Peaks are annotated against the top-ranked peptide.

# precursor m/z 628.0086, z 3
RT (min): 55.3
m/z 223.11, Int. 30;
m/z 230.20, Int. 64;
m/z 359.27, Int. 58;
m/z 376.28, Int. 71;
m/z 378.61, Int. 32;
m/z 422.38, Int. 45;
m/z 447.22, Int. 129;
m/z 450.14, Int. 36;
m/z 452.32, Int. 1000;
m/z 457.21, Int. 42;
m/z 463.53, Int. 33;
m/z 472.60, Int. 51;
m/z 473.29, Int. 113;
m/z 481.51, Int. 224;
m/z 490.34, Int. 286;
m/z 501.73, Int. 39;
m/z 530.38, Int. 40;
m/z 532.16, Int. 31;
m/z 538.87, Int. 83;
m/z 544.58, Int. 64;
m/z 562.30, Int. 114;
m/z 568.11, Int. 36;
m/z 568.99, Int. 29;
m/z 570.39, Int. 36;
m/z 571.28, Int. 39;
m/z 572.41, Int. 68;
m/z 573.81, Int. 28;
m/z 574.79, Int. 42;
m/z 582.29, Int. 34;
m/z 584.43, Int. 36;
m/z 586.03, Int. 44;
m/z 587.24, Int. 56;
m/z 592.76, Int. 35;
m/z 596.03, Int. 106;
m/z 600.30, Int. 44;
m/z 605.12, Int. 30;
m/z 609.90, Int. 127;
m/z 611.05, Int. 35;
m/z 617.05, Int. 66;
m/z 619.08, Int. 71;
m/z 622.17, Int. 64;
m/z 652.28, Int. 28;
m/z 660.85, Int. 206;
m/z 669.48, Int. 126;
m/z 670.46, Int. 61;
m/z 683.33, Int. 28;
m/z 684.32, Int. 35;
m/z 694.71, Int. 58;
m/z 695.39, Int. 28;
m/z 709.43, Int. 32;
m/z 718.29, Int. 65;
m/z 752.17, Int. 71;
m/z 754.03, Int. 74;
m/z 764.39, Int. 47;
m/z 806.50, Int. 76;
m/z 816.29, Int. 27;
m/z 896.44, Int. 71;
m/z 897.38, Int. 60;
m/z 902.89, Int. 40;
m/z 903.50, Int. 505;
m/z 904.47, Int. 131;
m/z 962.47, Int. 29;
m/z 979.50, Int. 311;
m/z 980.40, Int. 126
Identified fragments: 376.28 -> y1, 447.22 -> y2, 562.30 -> y3, 709.43 -> y4, 806.50 -> y5, 903.50 -> y6, 452.32 -> y6(2+), 979.50 -> b6, 490.34 -> b6(2+), 538.87 -> b7(2+), 660.85 -> b9(2+), 359.27 -> y1-NH3, 481.51 -> b6-H2O(2+), 223.11 -> a2, 904.47 -> y6+i, 980.40 -> b6+i
Best match: SYENQK(+229.16)PPFDAK(+229.16) (confidence 99%)
Modified residues: a TMT 6/10/11-plex tag on K6 and a TMT 6/10/11-plex tag on K12
Chemical formula: C80[13C]8H134N18[15N]2O25
Backbone bonds with an ion: 6 of 11
Organism: Homo sapiens

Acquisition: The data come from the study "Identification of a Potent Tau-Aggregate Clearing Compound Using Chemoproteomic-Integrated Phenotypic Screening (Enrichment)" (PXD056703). Sample organism: Homo sapiens. Proteolytic enzyme: trypsin. Acquisition details: instrument Orbitrap Fusion Lumos, fragmentation CID. Fragments were measured at unit resolution, so match them within 0.5 m/z.